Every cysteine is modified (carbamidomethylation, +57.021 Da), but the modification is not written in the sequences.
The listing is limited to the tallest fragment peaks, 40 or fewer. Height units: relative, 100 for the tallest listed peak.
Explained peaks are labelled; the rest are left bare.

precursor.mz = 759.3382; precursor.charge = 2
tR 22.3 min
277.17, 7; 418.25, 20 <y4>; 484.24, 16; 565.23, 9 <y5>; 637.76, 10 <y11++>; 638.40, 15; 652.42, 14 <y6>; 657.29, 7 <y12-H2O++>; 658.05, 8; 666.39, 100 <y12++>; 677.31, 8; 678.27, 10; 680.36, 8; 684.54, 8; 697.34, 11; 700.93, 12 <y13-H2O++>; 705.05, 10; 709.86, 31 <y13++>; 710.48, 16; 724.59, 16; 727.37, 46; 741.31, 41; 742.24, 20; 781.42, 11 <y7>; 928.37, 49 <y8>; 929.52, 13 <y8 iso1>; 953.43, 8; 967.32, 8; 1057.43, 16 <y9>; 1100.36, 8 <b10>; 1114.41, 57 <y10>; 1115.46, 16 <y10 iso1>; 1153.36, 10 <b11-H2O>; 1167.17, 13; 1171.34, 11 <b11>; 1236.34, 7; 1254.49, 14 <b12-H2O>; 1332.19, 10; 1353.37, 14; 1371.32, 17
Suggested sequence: VSGCGEM[Oxidation]ESFATVK, probability 99%
Formula: C62H100N16O24S2
Share of listed intensity explained: 56%
Bonds covered: 11 of 13
Taxon: Trypanosoma brucei
Neutral mass: 1516.662 Da
Stretches of unproven order: T12-K14

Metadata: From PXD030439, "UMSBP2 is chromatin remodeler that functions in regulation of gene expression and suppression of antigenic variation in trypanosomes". The analysed material came from Trypanosoma brucei. The sample: material: cell lysate; treatment: affinity pull-down with TbUMSBP2 bait; extract: high-salt eluate, SDS-PAGE gel band, tryptic digest. Digestion was done with trypsin. MS2 spectra: CID, acquired on LTQ Orbitrap. Expect fragment mass errors of up to 0.5 m/z.